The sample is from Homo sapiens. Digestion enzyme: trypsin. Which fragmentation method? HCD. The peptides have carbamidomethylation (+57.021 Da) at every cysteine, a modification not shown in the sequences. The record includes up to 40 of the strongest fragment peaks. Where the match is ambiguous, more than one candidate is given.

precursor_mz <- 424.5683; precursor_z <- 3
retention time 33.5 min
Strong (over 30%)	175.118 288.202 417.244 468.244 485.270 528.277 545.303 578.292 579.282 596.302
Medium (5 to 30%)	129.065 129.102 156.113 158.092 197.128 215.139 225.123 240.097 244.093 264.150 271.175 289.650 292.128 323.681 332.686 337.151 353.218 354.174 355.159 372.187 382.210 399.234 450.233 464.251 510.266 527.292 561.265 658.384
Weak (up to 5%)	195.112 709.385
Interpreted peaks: 158.09 y1-NH3+, 175.12 y1+, 225.12 b2-NH3+, 264.15 y4-H2O++, 271.18 y2-NH3+, 288.20 y2+, 353.22 b3-NH3+, 399.23 y3-H2O+, 417.24 y3+, 468.24 b4-NH3+, 485.27 b4+, 527.29 y4-H2O+, 528.28 y4-NH3+, 545.30 y4+, 596.30 b5-H2O+, 658.38 y5+, 709.39 b6-H2O+
Top hit: QLKDQ[+0.9840]LQEIR 0.85 or Q[+0.9840]LKDQLQEIR 0.15
Same sequence; the site is what is uncertain.
Modified residues: deamidation on Q5
Chemical formula: C54H94N16O19
Calculated monoisotopic mass: 1270.6881 Da
Precursor error: -4.0 ppm
Share of listed intensity explained: 66%
Cleavages seen: 6 of 9
Species: Homo sapiens
Measured neutral mass: 1270.683 Da